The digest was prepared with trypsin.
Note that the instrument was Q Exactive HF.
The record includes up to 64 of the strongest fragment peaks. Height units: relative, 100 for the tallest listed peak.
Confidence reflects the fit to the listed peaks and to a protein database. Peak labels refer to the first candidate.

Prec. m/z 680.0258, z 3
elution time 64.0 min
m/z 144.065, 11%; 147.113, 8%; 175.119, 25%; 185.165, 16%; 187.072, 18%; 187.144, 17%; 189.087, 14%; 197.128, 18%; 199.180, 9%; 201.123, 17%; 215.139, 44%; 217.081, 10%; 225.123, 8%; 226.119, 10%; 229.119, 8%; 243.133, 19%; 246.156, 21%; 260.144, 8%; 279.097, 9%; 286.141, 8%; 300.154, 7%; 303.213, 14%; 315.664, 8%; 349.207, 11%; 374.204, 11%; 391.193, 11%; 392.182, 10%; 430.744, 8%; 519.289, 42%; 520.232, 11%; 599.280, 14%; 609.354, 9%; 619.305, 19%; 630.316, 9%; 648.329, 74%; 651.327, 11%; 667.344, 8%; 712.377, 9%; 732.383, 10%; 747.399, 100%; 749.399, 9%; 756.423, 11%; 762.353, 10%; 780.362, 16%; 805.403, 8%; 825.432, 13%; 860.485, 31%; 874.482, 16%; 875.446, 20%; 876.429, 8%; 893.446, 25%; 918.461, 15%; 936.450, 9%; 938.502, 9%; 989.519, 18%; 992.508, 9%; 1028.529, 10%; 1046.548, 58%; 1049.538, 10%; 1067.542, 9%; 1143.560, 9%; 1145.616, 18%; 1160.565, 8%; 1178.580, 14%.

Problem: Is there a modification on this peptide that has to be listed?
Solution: Modifications to report: none.

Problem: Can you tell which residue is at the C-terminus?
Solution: Lysine [K].

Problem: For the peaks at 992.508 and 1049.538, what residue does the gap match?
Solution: A difference of 57.030 is observed; it matches glycine (G), residue mass 57.021.

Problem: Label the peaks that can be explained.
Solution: 147.11 y1 +K, 303.21 y2 +R, 519.29 y4 +SE, 260.14 y4^2, 648.33 y5 +E, 747.40 y6 +V, 374.20 y6^2, 860.49 y7 +I, 430.74 y7^2, 989.52 y8 +E, 1046.55 y9 +G, 1145.62 y10 +V, 243.13 b2 +EL, 780.36 b6, 893.45 b7 +L, 992.51 b8 +V, 1049.54 b9 +G, 1178.58 b10 +E, 630.32 y5-18, 315.66 y5-18^2, 1028.53 y9-18, 225.12 b2-18, 599.28 b5-18, 762.35 b6-18, 875.45 b7-18, 876.43 b7-17, 1160.57 b10-18, 215.14 a2, 187.07 internal GE, 189.09 internal ES-28, 201.12 internal VE-28, 217.08 internal ES, 229.12 internal VE, 279.10 internal DY, 286.14 internal VGE, 300.15 internal GEI, 392.18 internal DYL

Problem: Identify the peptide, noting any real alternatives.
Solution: {"ELMKDYLVGEIVESERK": "99%"}

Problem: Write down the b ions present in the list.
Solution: b2, b6, b7, b8, b9 and b10.

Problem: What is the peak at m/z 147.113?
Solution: Identity of m/z 147.113: y1 - the last residue (K), charge 1+.